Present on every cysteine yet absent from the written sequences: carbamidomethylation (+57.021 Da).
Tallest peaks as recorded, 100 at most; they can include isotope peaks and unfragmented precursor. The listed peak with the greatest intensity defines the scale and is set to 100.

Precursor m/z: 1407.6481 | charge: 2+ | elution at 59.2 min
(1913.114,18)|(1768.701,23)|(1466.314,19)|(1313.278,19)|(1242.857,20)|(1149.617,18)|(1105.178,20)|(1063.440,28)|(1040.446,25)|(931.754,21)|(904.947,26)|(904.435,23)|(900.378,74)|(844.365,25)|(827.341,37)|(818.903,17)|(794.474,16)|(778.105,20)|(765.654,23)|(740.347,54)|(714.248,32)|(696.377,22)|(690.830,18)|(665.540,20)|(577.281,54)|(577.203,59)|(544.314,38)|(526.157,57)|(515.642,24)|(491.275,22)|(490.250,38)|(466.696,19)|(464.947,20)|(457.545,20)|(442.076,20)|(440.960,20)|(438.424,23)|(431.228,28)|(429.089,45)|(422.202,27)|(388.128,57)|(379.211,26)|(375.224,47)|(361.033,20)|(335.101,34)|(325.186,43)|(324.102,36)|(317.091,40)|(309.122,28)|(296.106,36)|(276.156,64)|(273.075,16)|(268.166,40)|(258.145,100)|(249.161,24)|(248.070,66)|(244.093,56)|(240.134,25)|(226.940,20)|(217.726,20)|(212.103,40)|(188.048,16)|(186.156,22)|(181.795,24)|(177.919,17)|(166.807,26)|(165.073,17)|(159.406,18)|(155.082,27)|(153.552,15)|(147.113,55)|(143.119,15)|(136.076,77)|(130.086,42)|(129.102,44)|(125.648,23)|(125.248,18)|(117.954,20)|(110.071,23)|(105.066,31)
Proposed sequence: SCSANGPGLYLIHGPNLYCYSDVEK
How sure: 99%
Mods: only the fixed ones
Bonds covered: 13 of 24
From protein: Hemopexin (HPX, P02790)
Residues: 417-441
Precursor neutral mass: 2813.282 Da
Explained peaks: 110.071 imm(H), 129.102 y(1)-18, 130.086 y(1)-17, 136.076 imm(Y), 147.113 y(1), 155.082 internal GP, 212.103 internal PN, 248.070 b(2), 258.145 y(2)-18, 268.166 internal PGL, 276.156 y(2), 296.106 internal YC-28, 317.091 b(3)-18, 324.102 internal YC, 325.186 internal PNL, 335.101 b(3), 375.224 y(3), 388.128 b(4)-18, 431.228 internal PGLY, 490.250 y(4), 526.157 internal CYSD, 544.314 internal PGLYL, 577.203 b(6), 577.281 y(5), 714.248 b(8)-17, 740.347 y(6), 827.341 b(9)-17, 844.365 b(9), 900.378 y(7), 904.435 y(15)^2+, 1063.440 y(8)

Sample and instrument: This sample is of Homo sapiens origin. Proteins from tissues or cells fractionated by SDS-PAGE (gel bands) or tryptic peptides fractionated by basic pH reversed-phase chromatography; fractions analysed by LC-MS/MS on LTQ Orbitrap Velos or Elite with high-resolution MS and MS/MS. Sample details: clinical group: histologically normal; time: adult; material: monocytes; extract: SDS-PAGE gel protein fractionation; method: gel fractionation, LTQ Orbitrap Velos; fraction: 20. Frag. method: HCD.